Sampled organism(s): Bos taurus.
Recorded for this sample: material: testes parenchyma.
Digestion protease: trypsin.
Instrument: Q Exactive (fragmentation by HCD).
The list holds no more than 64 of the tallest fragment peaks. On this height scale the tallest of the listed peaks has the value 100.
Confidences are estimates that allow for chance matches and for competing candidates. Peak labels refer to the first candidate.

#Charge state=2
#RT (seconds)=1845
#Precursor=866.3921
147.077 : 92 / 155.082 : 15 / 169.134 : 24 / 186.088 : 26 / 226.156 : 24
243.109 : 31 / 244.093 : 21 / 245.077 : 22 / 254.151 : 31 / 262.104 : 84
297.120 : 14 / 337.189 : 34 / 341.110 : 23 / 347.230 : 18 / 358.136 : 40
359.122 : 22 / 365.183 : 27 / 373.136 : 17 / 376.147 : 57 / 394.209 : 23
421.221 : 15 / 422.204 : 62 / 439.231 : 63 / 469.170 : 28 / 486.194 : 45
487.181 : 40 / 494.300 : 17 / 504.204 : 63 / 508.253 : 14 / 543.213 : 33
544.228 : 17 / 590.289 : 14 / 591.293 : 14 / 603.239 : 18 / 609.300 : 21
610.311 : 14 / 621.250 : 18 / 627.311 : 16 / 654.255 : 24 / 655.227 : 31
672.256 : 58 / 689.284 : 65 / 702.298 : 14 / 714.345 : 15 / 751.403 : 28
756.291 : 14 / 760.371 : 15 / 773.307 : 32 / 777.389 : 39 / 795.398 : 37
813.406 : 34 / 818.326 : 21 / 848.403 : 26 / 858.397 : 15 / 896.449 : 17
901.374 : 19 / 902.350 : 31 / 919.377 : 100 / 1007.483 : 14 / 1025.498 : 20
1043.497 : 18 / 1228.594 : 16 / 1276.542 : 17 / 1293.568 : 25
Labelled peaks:
y1: 147.077
int(GP): 155.082
b2: 186.088
b3: 243.109
y2-18: 244.093
y2-17: 245.077
int(GPV): 254.151
y2: 262.104
y3-18: 358.136
y3-17: 359.122
y3: 376.147
b5-18: 421.221
b5-17: 422.204
b5: 439.231
y4-18: 486.194
y4-17: 487.181
y4: 504.204
b6-18: 508.253
b7-18: 609.300
b7: 627.311
y6-17: 672.256
y6: 689.284
b8: 714.345
b9-18: 795.398
b9: 813.406
y7: 818.326
b10-18: 896.449
y8-18: 901.374
y8-17: 902.350
y8: 919.377
b11-18: 1025.498
b11: 1043.497
b13: 1228.594
y12-17: 1276.542
y12: 1293.568
Possible sequences: {"GQGPVSTSVTEGQQNDQ": "99%"}
Molecular formula: C68H110N22O31 | Theoretical neutral mass: 1730.7707 Da | Error: -0.6 ppm | Cleavages seen: 12 of 16 | Protein: Protein SEC13 homolog (SEC13, Q3ZCC9) | Taxon: Bos taurus | Neutral mass: 1730.770 Da | Residues whose order the peaks leave open: G1-Q2, P4-V5, S6-T7, G12-Q13